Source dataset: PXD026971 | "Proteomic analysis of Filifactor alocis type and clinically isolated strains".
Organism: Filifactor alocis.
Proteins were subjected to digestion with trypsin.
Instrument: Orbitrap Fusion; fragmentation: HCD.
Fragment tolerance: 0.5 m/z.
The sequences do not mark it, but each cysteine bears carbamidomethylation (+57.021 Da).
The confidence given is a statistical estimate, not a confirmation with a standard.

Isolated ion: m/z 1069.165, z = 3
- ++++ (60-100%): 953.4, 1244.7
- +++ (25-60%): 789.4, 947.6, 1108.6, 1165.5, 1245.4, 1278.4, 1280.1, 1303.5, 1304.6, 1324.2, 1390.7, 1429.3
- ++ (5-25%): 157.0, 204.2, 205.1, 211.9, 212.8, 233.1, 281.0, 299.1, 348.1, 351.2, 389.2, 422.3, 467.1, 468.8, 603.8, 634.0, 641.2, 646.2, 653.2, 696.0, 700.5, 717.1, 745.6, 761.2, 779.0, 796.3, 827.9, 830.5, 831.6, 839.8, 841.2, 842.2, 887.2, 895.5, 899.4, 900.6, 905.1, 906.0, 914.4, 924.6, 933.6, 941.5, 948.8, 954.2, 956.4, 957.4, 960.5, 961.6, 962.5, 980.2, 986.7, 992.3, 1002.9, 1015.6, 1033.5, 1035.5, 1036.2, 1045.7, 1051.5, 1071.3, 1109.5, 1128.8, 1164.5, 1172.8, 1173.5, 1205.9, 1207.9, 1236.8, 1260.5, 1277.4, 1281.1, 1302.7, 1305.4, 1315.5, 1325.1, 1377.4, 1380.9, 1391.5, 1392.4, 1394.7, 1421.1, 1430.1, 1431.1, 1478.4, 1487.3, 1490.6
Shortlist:
1) TMDPNSAGSQFFLMTSVSPHLDGQYAAFGK via the M+1 peak [90%]
Theoretical neutral mass: 3203.4692 Da
Protein match: Peptidyl-prolyl cis-trans isomerase (HMPREF0389_00359, D6GS03)
Observed mass: 3204.473 Da (M+1 peak)
Marked peaks: 351.2 (y3); 422.3 (y4); 841.2 (y8); 956.4 (y9); 1303.5 (y12); 1390.7 (y13); 905.1 (y17^2+); 961.6 (y18^2+); 1108.6 (y20^2+); 1244.7 (y23^2+); 1280.1 (y24^2+); 1429.3 (y27^2+); 953.4 (y27^3+); 233.1 (b2); 348.1 (b3); 646.2 (b6); 717.1 (b7); 205.1 (a2); 603.8 (y11^2+ or y17^3+); 957.4 (y9 13C); 1304.6 (y12 13C); 1391.5 (y13 13C)